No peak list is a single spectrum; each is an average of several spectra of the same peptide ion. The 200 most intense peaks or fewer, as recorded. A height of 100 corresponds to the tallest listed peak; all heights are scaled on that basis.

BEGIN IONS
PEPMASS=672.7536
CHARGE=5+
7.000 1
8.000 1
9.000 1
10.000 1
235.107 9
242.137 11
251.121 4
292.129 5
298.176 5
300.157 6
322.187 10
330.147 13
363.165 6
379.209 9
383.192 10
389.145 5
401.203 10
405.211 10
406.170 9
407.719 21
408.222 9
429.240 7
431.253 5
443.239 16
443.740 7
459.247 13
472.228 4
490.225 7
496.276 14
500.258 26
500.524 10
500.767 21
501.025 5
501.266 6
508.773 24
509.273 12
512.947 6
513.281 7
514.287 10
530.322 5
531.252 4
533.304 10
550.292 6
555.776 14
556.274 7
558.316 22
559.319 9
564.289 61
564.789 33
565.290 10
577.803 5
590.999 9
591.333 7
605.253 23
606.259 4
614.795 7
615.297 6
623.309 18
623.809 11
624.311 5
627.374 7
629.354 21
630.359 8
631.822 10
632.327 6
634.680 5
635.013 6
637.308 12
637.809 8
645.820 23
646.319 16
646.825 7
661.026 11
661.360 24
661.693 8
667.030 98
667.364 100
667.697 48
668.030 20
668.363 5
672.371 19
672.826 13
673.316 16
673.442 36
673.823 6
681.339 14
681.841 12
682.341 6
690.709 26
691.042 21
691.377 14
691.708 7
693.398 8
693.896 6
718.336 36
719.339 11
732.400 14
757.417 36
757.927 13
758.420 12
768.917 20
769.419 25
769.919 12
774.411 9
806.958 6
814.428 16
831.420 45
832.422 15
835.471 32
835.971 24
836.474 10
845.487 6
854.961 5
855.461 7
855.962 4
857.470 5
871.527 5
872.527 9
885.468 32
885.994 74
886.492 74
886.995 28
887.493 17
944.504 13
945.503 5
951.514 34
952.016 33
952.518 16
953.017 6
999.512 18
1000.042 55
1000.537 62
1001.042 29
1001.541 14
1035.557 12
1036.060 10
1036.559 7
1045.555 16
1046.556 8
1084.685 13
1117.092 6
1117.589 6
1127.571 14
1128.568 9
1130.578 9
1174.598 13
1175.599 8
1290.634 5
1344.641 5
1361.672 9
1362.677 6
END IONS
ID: LAHHVAQGANQYAPMTGVQALREAIAQKTER (0.99)
Chemical formula: C144H235N47O44S | Taxon: Escherichia coli
Peak identities: int(YA) = 235.107, int(QY) = 292.129, b3 = 322.187, int(PMT) = 330.147, int(QYA) = 363.165, b7²⁺ = 379.209, y3 = 405.211, int(NQY) = 406.170, b8²⁺ = 407.719, b8²⁺ iso1 = 408.222, int(AQKT) = 429.240, a4 = 431.253, b9²⁺ = 443.239, b9²⁺ iso1 = 443.740, b4 = 459.247, b10²⁺ = 500.258, b10²⁺ iso1 = 500.767, b10²⁺ iso2 = 501.266, a5 = 530.322, y4 = 533.304, b11-NH3²⁺ = 555.776, b11-NH3²⁺ iso1 = 556.274, b5 = 558.316, b5 iso1 = 559.319, b11²⁺ = 564.289, b11²⁺ iso1 = 564.789, b11²⁺ iso2 = 565.290, y16³⁺ = 590.999, y16³⁺ iso1 = 591.333, b6 = 629.354, b6 iso1 = 630.359, y17³⁺ = 634.680, y17³⁺ iso1 = 635.013, b12-NH3²⁺ = 637.308, b12-NH3²⁺ iso1 = 637.809, b12²⁺ = 645.820, b12²⁺ iso1 = 646.319, b12²⁺ iso2 = 646.825, y5 = 661.360, y18³⁺ = 667.030, y18³⁺ iso1 = 667.364, y18³⁺ iso2 = 667.697, y18³⁺ iso3 = 668.030, b13²⁺ = 681.339, b13²⁺ iso1 = 681.841, b13²⁺ iso2 = 682.341, y19³⁺ = 690.709, y19³⁺ iso1 = 691.042, y19³⁺ iso2 = 691.377, y19³⁺ iso3 = 691.708, y12²⁺ = 693.398, y12²⁺ iso1 = 693.896, y6 = 732.400, b7 = 757.417, b7 iso1 = 758.420, y14²⁺ = 806.958, b8 = 814.428, y15²⁺ = 835.471, y15²⁺ iso1 = 835.971, y15²⁺ iso2 = 836.474, y7 = 845.487, a9 = 857.470, b9 = 885.468, y16²⁺ = 885.994, y16²⁺ iso1 = 886.492, y16²⁺ iso2 = 886.995, y16²⁺ iso3 = 887.493, y17²⁺ = 951.514, y17²⁺ iso1 = 952.016, y17²⁺ iso2 = 952.518, y17²⁺ iso3 = 953.017, b10 = 999.512, y18²⁺ = 1000.042, y18²⁺ iso1 = 1000.537, y18²⁺ iso2 = 1001.042, y18²⁺ iso3 = 1001.541, y19²⁺ = 1035.557, y19²⁺ iso1 = 1036.060, y19²⁺ iso2 = 1036.559, y9 = 1045.555, y9 iso1 = 1046.556, y20²⁺ = 1117.092, y20²⁺ iso1 = 1117.589, b11 = 1127.571, b11 iso1 = 1128.568, b12 = 1290.634, b13-NH3 = 1344.641, b13 = 1361.672, b13 iso1 = 1362.677

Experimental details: The material is from Escherichia coli. Ions fragmented via HCD.